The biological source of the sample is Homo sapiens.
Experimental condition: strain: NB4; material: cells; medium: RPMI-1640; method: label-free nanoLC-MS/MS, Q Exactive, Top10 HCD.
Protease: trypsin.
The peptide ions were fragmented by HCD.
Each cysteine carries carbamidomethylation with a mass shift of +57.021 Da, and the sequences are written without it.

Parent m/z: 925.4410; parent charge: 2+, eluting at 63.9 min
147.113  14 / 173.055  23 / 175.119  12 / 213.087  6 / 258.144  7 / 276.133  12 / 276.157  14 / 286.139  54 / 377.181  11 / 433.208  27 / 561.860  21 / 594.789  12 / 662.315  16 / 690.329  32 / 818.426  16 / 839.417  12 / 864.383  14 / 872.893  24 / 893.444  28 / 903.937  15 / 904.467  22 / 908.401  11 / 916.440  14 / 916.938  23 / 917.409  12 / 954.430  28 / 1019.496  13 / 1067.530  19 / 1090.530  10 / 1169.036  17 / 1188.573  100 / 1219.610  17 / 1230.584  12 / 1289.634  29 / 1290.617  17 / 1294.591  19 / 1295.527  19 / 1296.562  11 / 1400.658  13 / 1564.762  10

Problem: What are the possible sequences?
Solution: [Carbamyl]-ELFQTPGTDKPTTDEK
Certainty: confident

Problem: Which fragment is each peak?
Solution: 147.113 (y1), 173.055 (b1), 258.144 (a2), 276.133 (internal-FQ), 276.157 (y2), 286.139 (b2), 377.181 (internal-FQT), 433.208 (b3), 594.789 (y11^2), 662.315 (b5), 690.329 (y6), 818.426 (y7), 839.417 (y15^2), 916.440 (precursor-18^2), 916.938 (precursor-17^2), 1188.573 (y11), 1289.634 (y12), 1400.658 (y13-17), 1564.762 (y14)

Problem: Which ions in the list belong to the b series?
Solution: b1, b2, b3 and b5.

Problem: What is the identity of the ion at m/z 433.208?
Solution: The peak at m/z 433.208 is assigned to b3, which represents the first 3 residues (ELF), charge 1+.

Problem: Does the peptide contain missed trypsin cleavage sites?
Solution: The peptide contains none.